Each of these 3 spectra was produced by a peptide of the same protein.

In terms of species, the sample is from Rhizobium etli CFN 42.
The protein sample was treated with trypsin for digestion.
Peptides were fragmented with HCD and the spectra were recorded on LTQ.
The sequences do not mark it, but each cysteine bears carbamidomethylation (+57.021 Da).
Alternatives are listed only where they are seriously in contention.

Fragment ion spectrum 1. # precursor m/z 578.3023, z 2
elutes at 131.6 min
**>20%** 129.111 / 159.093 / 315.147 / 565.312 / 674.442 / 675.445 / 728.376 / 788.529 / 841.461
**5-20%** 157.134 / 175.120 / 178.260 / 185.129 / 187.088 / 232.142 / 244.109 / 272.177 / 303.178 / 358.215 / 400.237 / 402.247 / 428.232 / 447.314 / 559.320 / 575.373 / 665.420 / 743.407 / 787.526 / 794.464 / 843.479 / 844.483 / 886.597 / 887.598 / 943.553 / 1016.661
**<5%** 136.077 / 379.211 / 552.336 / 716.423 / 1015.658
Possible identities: {"AGWLYYVAGR": "very high"}
Interpreted peaks: y6 = 728.376; y7 = 841.461; y5 = 565.312; imm(W) = 159.093; b3 = 315.147; y1 = 175.120; y4 = 402.247; y2 = 232.142; int(GW) = 244.109; y3 = 303.178; b4 = 428.232; a4 = 400.237; imm(Y) = 136.077

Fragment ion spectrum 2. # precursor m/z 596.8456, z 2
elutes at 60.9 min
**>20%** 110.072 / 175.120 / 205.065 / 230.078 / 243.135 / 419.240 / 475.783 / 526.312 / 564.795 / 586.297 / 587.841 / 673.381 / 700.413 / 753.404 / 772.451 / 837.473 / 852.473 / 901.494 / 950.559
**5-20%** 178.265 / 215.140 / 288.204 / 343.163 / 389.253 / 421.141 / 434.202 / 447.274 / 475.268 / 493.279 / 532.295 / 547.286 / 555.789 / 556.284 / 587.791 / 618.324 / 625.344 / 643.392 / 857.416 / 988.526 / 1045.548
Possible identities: {"ELLHGQQLVR": "very high"}
Interpreted peaks: y6 = 700.413; y7++ = 419.240; parent-H2O++ = 587.841; y7 = 837.473; imm(H) = 110.072; y1 = 175.120; y8++ = 475.783; b8-H2O = 901.494; b2 = 243.135; y8 = 950.559; a2 = 215.140; b5-H2O = 532.295; y5 = 643.392; b4 = 493.279; b4-H2O = 475.268
Likely also present: M[+15.9949]GSEVFHTLR (2+), giving b2 = 205.065; y2 = 288.204; y3 = 389.253; b4 = 421.141; y4 = 526.312; y5 = 673.381; y6 = 772.451; y8 = 988.526; y9 = 1045.548

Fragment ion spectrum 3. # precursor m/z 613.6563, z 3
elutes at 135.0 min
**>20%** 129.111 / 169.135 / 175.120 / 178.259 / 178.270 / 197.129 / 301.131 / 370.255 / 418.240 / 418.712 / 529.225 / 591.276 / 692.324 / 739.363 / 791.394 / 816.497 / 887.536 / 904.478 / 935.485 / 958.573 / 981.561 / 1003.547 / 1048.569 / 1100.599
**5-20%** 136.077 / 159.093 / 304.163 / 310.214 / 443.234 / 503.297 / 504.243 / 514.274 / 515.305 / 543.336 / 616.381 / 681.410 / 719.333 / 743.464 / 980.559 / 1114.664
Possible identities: {"HYPMPLPVLVTSAEER": "very high"}
Interpreted peaks: b6 = 739.363; y6 = 692.324; y7 = 791.394; y8 = 904.478; b8 = 935.485; b4 = 529.225; y5 = 591.276; y10 = 1100.599; y1 = 175.120; b7++ = 418.712; int(PV) = 197.129; b2 = 301.131; int(PV-CO) = 169.135; b9 = 1048.569; y9 = 1003.547; y4 = 504.243; imm(Y) = 136.077; int(LPV) = 310.214; y2 = 304.163

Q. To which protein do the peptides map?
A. Sorbitol/mannitol operon transcriptional regulator protein (smoC, Q2K3Z8).

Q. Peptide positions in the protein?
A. AGWLYYVAGR (17-26), HYPMPLPVLVTSAEER (173-188), ELLHGQQLVR (189-198).

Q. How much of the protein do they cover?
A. 11%, that is 36 of 317 residues.